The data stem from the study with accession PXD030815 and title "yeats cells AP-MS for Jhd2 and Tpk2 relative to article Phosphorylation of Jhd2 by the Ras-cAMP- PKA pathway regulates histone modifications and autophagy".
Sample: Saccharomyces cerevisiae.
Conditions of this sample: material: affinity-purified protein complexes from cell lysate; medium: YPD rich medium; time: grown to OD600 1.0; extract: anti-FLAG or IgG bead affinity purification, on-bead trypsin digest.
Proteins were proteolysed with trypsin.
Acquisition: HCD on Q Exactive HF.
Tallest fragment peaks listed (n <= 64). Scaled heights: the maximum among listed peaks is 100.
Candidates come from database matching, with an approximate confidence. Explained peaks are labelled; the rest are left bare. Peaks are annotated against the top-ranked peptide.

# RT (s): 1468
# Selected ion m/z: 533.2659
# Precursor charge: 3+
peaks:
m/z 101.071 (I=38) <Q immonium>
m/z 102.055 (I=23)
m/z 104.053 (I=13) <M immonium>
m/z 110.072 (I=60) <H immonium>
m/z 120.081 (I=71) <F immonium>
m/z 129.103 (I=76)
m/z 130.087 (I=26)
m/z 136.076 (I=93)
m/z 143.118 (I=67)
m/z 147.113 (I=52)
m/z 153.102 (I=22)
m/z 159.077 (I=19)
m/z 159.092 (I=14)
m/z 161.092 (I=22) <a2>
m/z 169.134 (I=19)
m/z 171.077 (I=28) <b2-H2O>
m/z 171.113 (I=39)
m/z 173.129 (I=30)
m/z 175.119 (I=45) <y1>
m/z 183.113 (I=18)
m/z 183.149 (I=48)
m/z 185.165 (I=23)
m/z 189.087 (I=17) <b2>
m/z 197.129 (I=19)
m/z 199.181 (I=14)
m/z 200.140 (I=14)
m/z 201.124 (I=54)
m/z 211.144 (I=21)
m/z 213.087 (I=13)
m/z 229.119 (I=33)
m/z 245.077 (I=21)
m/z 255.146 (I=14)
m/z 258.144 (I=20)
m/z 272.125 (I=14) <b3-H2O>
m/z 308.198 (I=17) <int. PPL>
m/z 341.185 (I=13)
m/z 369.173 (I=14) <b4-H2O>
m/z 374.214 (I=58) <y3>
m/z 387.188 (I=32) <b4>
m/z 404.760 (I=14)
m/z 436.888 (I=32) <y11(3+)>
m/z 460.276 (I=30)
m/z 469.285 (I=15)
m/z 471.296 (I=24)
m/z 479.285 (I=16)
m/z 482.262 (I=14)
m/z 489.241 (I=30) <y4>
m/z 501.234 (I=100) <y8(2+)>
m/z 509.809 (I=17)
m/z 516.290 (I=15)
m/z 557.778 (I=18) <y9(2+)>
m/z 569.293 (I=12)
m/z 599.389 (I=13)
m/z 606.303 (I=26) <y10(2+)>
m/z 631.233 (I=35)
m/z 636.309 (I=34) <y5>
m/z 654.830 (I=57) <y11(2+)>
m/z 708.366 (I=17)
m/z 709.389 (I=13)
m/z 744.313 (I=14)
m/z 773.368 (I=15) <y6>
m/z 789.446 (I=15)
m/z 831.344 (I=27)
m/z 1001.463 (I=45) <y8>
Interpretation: TSTPPLPMHFN[Deamidated]AQR (secure)
PTMs: deamidation on N11
Intensity explained: 42%
Bond coverage: 10 of 13
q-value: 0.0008
Protein match: cAMP-dependent protein kinase regulatory subunit (BCY1, P07278)
Position in protein: 129-142